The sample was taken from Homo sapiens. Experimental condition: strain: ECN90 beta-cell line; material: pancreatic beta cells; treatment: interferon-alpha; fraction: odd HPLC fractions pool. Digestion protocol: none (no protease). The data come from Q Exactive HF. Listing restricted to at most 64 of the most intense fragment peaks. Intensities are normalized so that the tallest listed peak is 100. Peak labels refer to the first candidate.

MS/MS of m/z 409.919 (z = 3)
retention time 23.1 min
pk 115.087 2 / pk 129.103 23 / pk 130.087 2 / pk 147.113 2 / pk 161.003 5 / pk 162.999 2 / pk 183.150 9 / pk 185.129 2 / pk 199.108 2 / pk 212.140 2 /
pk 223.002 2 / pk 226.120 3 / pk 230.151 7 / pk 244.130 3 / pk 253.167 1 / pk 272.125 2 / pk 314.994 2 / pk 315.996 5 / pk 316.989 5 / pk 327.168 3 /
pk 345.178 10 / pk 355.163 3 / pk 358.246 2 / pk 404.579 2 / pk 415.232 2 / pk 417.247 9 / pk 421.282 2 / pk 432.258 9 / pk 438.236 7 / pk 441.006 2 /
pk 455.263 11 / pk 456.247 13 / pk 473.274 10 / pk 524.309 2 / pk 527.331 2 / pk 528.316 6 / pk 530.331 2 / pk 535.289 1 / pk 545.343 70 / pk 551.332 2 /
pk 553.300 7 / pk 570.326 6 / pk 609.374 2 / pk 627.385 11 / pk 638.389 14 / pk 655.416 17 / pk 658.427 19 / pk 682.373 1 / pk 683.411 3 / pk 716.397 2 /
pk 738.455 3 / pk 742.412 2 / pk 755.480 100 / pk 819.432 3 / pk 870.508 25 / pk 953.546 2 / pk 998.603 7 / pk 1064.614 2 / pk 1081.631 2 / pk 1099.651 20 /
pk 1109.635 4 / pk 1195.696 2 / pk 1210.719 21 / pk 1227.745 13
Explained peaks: 147.113: y_1 +K | 432.258: y_3 +RE | 545.343: y_4 +I | 658.427: y_5 +I | 755.480: y_6 +P | 870.508: y_7 +D | 998.603: y_8 +K | 1099.651: y_9 +T | 230.151: b_2 +KT | 358.246: b_3 +K | 473.274: b_4 +D | 570.326: b_5 +P | 683.411: b_6 +I | 1081.631: b_9 +IRE | 129.103: y_1-H2O | 130.087: y_1-NH3 | 415.232: y_3-NH3 | 527.331: y_4-H2O | 528.316: y_4-NH3 | 738.455: y_6-NH3 | 212.140: b_2-H2O | 455.263: b_4-H2O | 456.247: b_4-NH3 | 553.300: b_5-NH3 | 1064.614: b_9-NH3 | 655.416: a_6 | 1227.745: precursor | 244.130: internal KD | 327.168: internal TKD-H2O | 345.178: internal TKD | 609.374: internal PIIRE
Candidates:
* KTKDPIIREK 0.99
Calculated mass: 1226.7347 Da
Intensity explained: 75%
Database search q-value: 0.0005
Taxon: Homo sapiens